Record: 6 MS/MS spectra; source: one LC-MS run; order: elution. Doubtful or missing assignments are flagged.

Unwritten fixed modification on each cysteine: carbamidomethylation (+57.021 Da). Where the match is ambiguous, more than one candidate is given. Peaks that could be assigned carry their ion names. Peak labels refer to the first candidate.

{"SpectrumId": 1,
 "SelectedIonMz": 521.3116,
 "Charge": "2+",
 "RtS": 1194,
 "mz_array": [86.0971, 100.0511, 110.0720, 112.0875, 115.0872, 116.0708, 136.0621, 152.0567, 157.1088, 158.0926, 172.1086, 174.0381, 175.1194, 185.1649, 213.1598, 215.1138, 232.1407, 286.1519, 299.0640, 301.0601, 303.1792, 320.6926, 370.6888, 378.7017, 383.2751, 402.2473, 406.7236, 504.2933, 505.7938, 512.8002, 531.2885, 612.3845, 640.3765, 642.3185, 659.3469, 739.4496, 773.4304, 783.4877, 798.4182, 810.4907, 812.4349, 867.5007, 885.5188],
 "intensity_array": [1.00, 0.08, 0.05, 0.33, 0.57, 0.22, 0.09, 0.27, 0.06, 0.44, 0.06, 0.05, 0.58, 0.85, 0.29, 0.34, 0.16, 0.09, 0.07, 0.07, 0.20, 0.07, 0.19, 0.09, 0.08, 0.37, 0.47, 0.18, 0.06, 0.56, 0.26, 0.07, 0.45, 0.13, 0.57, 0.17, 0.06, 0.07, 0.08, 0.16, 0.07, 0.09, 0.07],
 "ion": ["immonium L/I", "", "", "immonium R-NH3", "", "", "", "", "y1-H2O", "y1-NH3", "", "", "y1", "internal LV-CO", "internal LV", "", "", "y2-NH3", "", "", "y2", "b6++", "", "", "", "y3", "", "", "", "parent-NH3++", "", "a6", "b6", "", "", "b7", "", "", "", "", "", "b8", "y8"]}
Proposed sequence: RDIAALVQR
Conf.: tentative

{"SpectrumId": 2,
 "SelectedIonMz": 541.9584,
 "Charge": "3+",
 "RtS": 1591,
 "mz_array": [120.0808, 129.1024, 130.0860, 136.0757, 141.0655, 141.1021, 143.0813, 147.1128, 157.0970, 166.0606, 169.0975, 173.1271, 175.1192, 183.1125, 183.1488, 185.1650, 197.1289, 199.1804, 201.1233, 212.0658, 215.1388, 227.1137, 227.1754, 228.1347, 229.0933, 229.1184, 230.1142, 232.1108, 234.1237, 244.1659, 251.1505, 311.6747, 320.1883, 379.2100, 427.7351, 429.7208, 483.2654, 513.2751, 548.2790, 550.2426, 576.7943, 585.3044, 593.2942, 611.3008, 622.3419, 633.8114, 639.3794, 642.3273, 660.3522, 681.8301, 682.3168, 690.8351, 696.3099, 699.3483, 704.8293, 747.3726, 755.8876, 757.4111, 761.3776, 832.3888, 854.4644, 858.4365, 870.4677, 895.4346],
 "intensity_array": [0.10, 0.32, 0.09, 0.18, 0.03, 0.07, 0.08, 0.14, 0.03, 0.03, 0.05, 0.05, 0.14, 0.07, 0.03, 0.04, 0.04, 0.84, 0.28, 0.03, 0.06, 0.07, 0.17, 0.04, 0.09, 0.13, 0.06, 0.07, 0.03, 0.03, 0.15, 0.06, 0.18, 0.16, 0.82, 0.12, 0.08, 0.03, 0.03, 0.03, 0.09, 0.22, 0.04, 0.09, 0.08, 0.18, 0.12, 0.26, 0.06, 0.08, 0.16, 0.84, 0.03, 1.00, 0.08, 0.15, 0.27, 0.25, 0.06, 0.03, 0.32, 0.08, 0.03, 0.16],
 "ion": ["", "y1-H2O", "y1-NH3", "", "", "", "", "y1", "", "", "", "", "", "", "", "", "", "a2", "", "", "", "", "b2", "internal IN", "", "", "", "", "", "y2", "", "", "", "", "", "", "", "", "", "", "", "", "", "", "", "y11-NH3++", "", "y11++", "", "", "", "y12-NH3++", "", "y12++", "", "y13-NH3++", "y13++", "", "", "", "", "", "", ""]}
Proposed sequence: IINTNWEAIMPPPK
Conf.: good
Precursor error: +2.7 ppm

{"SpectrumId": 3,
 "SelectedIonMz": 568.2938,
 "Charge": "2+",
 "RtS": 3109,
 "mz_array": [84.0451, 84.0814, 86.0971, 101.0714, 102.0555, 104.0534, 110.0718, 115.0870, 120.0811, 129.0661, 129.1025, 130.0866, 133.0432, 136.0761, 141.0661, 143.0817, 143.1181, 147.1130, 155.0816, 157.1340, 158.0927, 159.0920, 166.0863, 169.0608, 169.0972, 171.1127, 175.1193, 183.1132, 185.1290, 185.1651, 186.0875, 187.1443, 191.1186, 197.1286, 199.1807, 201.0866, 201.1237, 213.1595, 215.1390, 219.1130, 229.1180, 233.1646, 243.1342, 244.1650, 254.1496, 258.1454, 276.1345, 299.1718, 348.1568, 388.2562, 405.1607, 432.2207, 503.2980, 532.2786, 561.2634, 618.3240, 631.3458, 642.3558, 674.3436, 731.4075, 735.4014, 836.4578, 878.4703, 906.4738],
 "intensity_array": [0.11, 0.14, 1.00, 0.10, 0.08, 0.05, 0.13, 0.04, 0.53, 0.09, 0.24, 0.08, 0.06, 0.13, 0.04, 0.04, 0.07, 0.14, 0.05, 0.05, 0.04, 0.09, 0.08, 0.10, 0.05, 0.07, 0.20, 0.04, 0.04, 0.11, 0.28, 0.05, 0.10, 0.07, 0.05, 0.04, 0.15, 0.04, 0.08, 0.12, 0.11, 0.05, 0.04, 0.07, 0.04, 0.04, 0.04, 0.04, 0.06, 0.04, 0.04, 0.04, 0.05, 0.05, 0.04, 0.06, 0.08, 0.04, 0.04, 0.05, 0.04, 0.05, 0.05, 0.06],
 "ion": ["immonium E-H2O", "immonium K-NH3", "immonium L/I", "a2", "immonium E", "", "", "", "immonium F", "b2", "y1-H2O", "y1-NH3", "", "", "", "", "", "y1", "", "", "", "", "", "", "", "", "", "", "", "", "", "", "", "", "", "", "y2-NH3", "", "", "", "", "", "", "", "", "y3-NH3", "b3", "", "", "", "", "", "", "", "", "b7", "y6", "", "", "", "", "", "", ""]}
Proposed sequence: GAFTGAIENGAK
Conf.: tentative
Probably mixed in: GQITFAELQK/2 at m/z 567.81, with 186.0875 (b2) | 299.1718 (b3) | 388.2562 (y3) | 735.4014 (y6) | 836.4578 (y7)

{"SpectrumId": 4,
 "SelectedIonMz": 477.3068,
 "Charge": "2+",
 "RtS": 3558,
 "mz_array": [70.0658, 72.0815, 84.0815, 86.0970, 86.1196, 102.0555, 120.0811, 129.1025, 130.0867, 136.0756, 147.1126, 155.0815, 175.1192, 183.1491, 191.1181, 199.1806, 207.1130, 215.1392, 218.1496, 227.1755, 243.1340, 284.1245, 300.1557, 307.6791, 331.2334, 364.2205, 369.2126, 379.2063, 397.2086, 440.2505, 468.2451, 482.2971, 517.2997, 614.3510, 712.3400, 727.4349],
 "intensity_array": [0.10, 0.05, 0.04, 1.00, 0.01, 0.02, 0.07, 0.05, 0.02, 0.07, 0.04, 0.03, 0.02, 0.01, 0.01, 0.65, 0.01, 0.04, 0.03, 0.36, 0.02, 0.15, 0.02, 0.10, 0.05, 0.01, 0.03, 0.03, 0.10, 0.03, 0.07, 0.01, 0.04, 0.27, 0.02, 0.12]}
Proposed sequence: unknown

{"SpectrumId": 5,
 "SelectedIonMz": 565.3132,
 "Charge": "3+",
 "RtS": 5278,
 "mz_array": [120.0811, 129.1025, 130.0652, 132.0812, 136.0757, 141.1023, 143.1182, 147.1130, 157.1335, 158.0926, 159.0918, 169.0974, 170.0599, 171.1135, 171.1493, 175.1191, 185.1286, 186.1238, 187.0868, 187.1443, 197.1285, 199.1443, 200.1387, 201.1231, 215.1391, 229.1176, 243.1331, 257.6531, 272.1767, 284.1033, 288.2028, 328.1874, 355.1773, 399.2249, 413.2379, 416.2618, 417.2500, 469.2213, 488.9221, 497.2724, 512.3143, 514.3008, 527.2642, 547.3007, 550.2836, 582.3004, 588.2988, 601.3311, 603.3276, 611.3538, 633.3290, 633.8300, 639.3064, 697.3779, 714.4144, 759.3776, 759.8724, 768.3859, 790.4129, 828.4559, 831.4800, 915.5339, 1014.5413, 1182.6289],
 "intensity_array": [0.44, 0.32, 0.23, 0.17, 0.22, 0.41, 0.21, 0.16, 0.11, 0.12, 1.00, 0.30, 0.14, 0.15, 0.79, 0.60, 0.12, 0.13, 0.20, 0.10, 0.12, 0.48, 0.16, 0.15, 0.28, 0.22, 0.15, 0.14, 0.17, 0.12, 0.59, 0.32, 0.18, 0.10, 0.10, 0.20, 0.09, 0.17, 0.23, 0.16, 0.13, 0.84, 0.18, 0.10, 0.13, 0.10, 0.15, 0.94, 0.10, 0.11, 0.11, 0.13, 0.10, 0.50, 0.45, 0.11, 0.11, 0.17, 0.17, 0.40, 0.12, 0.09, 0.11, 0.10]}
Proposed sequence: no reliable match

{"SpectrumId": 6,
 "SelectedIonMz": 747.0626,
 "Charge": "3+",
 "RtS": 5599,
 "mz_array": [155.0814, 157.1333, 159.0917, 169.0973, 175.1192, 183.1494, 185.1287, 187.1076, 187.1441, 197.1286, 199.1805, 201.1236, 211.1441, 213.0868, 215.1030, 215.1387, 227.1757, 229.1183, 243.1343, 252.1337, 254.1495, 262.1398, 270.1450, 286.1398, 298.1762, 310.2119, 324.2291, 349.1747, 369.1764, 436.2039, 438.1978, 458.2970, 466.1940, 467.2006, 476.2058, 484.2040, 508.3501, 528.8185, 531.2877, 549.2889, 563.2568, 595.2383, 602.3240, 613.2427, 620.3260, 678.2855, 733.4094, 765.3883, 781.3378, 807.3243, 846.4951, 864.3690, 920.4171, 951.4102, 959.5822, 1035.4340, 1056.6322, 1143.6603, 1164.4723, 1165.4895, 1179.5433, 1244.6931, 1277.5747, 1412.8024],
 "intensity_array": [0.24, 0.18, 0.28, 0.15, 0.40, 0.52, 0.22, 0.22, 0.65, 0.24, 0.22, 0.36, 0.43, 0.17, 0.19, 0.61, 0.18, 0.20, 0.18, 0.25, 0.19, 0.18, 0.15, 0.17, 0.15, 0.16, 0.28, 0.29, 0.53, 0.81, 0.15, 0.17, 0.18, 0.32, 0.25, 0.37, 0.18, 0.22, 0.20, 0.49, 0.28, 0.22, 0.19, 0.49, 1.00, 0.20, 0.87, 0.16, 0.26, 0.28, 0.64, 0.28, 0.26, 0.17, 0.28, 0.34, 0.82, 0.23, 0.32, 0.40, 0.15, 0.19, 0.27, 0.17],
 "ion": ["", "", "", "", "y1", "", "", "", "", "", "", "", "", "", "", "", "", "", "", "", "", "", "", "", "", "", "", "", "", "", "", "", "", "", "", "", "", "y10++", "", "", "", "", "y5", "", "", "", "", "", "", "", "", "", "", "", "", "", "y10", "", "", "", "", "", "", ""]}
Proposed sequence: AQLAVAGAASDPMAAAIKQIADR
Conf.: tentative

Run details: The proteins were cleaved with trypsin. MS instrument: Q Exactive.